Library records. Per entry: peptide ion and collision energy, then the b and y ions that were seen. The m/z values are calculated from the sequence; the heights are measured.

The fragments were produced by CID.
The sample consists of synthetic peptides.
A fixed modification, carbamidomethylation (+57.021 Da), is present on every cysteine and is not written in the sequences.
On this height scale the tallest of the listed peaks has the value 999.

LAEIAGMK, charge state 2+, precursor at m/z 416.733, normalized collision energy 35
147.11 12 y(1)
185.13 306 b(2)
260.15 5 y(5) 2+
278.15 7 y(2)
314.17 91 b(3)
324.67 9 y(6) 2+
335.17 75 y(3)
360.19 10 y(7) 2+
406.21 91 y(4)
427.26 21 b(4)
498.29 31 b(5)
519.30 181 y(5)
555.31 5 b(6)
648.34 999 y(6)
686.35 19 b(7)
719.38 200 y(7)

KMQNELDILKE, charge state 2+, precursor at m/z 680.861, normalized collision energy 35
260.14 23 b(2)
276.16 191 y(2)
309.18 2 y(5) 2+
316.15 1 b(5) 2+
388.20 20 b(3)
389.24 88 y(3)
430.20 15 b(7) 2+
430.24 15 y(7) 2+
486.74 13 b(8) 2+
487.26 5 y(8) 2+
502.24 221 b(4)
502.32 221 y(4)
543.29 7 b(9) 2+
551.29 6 y(9) 2+
607.33 26 b(10) 2+
616.81 96 y(10) 2+
617.35 79 y(5)
631.29 41 b(5)
730.43 70 y(6)
744.37 60 b(6)
859.40 423 b(7)
859.48 423 y(7)
972.48 406 b(8)
973.52 202 y(8)
1085.57 999 b(9)
1101.58 56 y(9)
1213.66 22 b(10)
1232.62 172 y(10)

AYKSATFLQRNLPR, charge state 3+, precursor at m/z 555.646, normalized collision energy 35
175.12 12 y(1)
182.10 1 b(3) 2+
193.13 1 y(3) 2+
235.11 12 b(2)
250.15 1 y(4) 2+
261.14 2 b(5) 2+
272.17 8 y(2)
328.20 9 y(5) 2+
363.20 12 b(3)
385.20 10 b(7) 2+
385.26 10 y(3)
392.23 8 y(6) 2+
441.74 11 b(8) 2+
448.77 17 y(7) 2+
450.23 29 b(4)
499.30 27 y(4)
521.27 20 b(5)
522.31 30 y(8) 2+
572.83 68 y(9) 2+
583.82 4 b(10) 2+
608.35 205 y(10) 2+
622.32 3 b(6)
640.84 6 b(11) 2+
651.87 999 y(11) 2+
655.40 3 y(5)
697.38 21 b(12) 2+
715.91 486 y(12) 2+
745.91 5 b(13) 2+
769.39 6 b(7)
783.46 3 y(6)
797.45 16 y(13) 2+
882.47 3 b(8)
896.54 1 y(7)
1010.53 1 b(9)
1166.63 2 b(10)

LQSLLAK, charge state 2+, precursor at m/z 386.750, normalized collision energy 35
147.11 20 y(1)
218.15 30 y(2)
242.15 337 b(2)
266.18 1 y(5) 2+
329.18 20 b(3)
330.21 26 y(6) 2+
331.23 24 y(3)
442.27 5 b(4)
444.32 39 y(4)
531.35 999 y(5)
555.35 7 b(5)
626.39 10 b(6)
659.41 132 y(6)

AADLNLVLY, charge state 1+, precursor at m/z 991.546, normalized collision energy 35
295.17 2 y(2)
371.19 27 b(4)
394.23 4 y(3)
485.24 42 b(5)
507.32 12 y(4)
598.32 225 b(6)
621.36 12 y(5)
697.39 780 b(7)
734.44 13 y(6)
810.47 999 b(8)
849.47 4 y(7)

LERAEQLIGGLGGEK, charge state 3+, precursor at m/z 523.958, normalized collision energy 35
195.60 1 y(4) 2+
200.12 1 b(3) 2+
235.64 1 b(4) 2+
243.13 11 b(2)
252.14 1 y(5) 2+
276.16 1 y(2)
280.66 1 y(6) 2+
300.16 6 b(5) 2+
309.17 9 y(7) 2+
333.18 15 y(3)
364.19 54 b(6) 2+
365.71 119 y(8) 2+
390.20 65 y(4)
399.24 11 b(3)
420.73 430 b(7) 2+
422.25 45 y(9) 2+
470.27 8 b(4)
477.27 890 b(8) 2+
486.28 16 y(10) 2+
503.28 22 y(5)
505.79 159 b(9) 2+
534.30 22 b(10) 2+
550.80 1 y(11) 2+
560.30 160 y(6)
586.32 2 y(12) 2+
590.84 54 b(11) 2+
599.31 26 b(5)
617.33 999 y(7)
619.35 63 b(12) 2+
647.86 8 b(13) 2+
664.37 14 y(13) 2+
712.38 32 b(14) 2+
727.37 67 b(6)
730.41 198 y(8)
840.46 246 b(7)
843.49 24 y(9)
953.54 6 b(8)
971.55 1 y(10)
1010.56 2 b(9)
1067.58 6 b(10)

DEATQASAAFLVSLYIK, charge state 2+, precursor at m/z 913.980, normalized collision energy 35
260.20 41 y(2)
316.11 23 b(3)
417.16 61 b(4)
423.26 341 y(3)
491.80 15 y(8) 2+
527.32 24 y(9) 2+
536.34 999 y(4)
545.22 50 b(5)
562.84 21 y(10) 2+
616.26 79 b(6)
623.38 527 y(5)
703.29 68 b(7)
722.44 550 y(6)
756.43 175 y(14) 2+
774.33 250 b(8)
791.95 55 y(15) 2+
835.53 450 y(7)
856.47 64 y(16) 2+
982.60 755 y(8)
992.43 194 b(10)
1053.63 551 y(9)
1105.52 369 b(11)
1124.67 224 y(10)
1204.58 344 b(12)
1211.70 635 y(11)
1282.74 321 y(12)
1291.62 948 b(13)
1404.70 419 b(14)
1410.80 189 y(13)
1567.76 211 b(15)
1680.85 182 b(16)

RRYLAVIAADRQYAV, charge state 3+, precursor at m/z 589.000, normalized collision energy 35
189.12 44 y(2)
238.64 33 b(3) 2+
295.18 71 b(4) 2+
313.21 36 b(2)
330.70 295 b(5) 2+
352.19 12 y(3)
376.19 4 y(6) 2+
380.23 547 b(6) 2+
411.71 8 y(7) 2+
436.78 523 b(7) 2+
447.23 12 y(8) 2+
472.30 999 b(8) 2+
476.27 15 b(3)
480.25 13 y(4)
503.77 20 y(9) 2+
507.81 188 b(9) 2+
553.30 49 y(10) 2+
565.33 858 b(10) 2+
588.82 1 y(11) 2+
589.36 1 b(4)
636.35 538 y(5)
643.38 444 b(11) 2+
645.36 31 y(12) 2+
660.39 103 b(5)
707.41 98 b(12) 2+
751.37 265 y(6)
759.46 302 b(6)
788.94 305 b(13) 2+
822.41 583 y(7)
824.46 508 b(14) 2+
872.55 62 b(7)
893.45 841 y(8)
943.58 14 b(8)
1006.53 294 y(9)
1014.62 5 b(9)
1105.60 73 y(10)
1129.65 23 b(10)
1176.64 25 y(11)
1289.72 13 y(12)
1452.78 15 y(13)

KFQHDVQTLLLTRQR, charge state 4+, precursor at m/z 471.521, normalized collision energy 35
152.09 2 y(2) 2+
175.12 27 y(1)
181.10 2 b(4) 3+
187.45 41 y(4) 3+
225.14 5 y(5) 3+
230.14 4 y(3) 2+
252.47 1 b(6) 3+
262.84 50 y(6) 3+
271.15 39 b(4) 2+
276.17 34 b(2)
280.67 17 y(4) 2+
295.15 7 b(7) 3+
300.53 26 y(7) 3+
303.18 13 y(2)
328.66 257 b(5) 2+
328.83 257 b(8) 3+
334.21 8 y(8) 3+
337.21 30 y(5) 2+
366.53 5 b(9) 3+
376.90 26 y(9) 3+
378.20 184 b(6) 2+
393.75 142 y(6) 2+
404.22 60 b(10) 3+
404.23 60 b(3)
409.92 61 y(10) 3+
442.22 99 b(7) 2+
448.26 19 y(11) 3+
450.29 234 y(7) 2+
475.60 14 b(12) 3+
492.75 35 b(8) 2+
493.95 224 y(12) 3+
500.82 831 y(8) 2+
527.64 24 b(13) 3+
536.64 32 y(13) 3+
541.29 66 b(4)
549.29 19 b(9) 2+
560.33 11 y(4)
564.85 988 y(9) 2+
570.32 25 b(14) 3+
585.66 999 y(14) 3+
605.83 61 b(10) 2+
614.38 490 y(10) 2+
656.32 96 b(5)
671.89 299 y(11) 2+
740.42 254 y(12) 2+
755.38 42 b(6)
786.49 3 y(6)
804.45 3 y(13) 2+
883.44 4 b(7)
984.49 2 b(8)
1342.78 1 y(11)

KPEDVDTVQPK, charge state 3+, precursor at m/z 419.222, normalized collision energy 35
122.59 1 y(2) 2+
147.11 26 y(1)
178.10 3 b(3) 2+
226.15 116 b(2)
236.15 54 y(4) 2+
244.17 325 y(2)
285.15 65 b(5) 2+
286.67 392 y(5) 2+
342.66 651 b(6) 2+
344.19 259 y(6) 2+
355.20 127 b(3)
372.22 691 y(3)
393.19 514 b(7) 2+
442.72 223 b(8) 2+
451.23 9 y(8) 2+
470.22 999 b(4)
471.29 601 y(4)
506.75 196 b(9) 2+
515.76 56 y(9) 2+
555.28 620 b(10) 2+
564.28 12 y(10) 2+
569.29 491 b(5)
572.34 457 y(5)
684.32 233 b(6)
687.37 105 y(6)
785.37 68 b(7)
786.44 13 y(7)
884.44 11 b(8)
1012.49 2 b(9)

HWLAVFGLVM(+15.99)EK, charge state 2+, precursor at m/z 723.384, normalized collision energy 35
276.16 84 y(2)
324.15 325 b(2)
346.69 4 y(6) 2+
377.71 6 b(6) 2+
406.22 15 b(7) 2+
420.22 88 y(7) 2+
423.19 76 y(3)
437.23 75 b(3)
505.27 7 y(9) 2+
508.27 107 b(4)
512.29 20 b(9) 2+
522.26 73 y(4)
585.81 154 b(10) 2+
607.34 169 b(5)
635.34 40 y(5)
650.33 13 b(11) 2+
692.36 999 y(6)
754.40 61 b(6)
811.42 37 b(7)
839.43 158 y(7)
924.51 42 b(8)
938.50 71 y(8)
1009.54 133 y(9)
1023.58 52 b(9)
1122.62 197 y(10)
1170.61 92 b(10)
1299.66 1 b(11)
1308.70 22 y(11)

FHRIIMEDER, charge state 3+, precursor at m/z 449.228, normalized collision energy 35
143.07 1 b(2) 2+
152.58 1 y(2) 2+
175.12 106 y(1)
210.10 4 y(3) 2+
221.12 18 b(3) 2+
274.62 6 y(4) 2+
277.66 106 b(4) 2+
285.13 152 b(2)
304.16 999 y(2)
334.21 259 b(5) 2+
340.14 55 y(5) 2+
399.73 160 b(6) 2+
419.19 105 y(3)
441.24 86 b(3)
453.22 7 y(7) 2+
464.25 89 b(7) 2+
521.76 949 b(8) 2+
531.27 307 y(8) 2+
548.23 212 y(4)
554.32 116 b(4)
586.28 71 b(9) 2+
599.80 282 y(9) 2+
667.40 164 b(5)
679.27 318 y(5)
792.36 39 y(6)
798.44 26 b(6)
905.44 8 y(7)
927.49 3 b(7)
1042.51 1 b(8)

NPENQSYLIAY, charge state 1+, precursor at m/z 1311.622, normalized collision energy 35
455.19 13 b(4)
479.29 3 y(4)
583.25 65 b(5)
642.35 5 y(5)
670.28 44 b(6)
729.38 6 y(6)
833.34 126 b(7)
857.44 10 y(7)
946.43 316 b(8)
971.48 26 y(8)
1059.51 999 b(9)
1100.53 6 y(9)
1130.55 672 b(10)
1197.58 91 y(10)